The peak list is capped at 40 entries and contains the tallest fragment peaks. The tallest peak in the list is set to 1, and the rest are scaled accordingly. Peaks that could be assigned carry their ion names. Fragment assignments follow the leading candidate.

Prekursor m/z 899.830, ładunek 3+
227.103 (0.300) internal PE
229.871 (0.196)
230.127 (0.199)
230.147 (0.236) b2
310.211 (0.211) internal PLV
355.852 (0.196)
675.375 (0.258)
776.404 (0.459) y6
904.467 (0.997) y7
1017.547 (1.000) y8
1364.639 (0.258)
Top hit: TKAPLVLIAEDFGPEVLQTC(+57.02)IINR
Chance of being right: 0.60

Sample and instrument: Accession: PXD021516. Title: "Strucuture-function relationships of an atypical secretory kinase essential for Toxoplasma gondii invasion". Source organism: Toxoplasma gondii GT1. Enzyme: trypsin. The instrument in this experiment was Q Exactive Plus.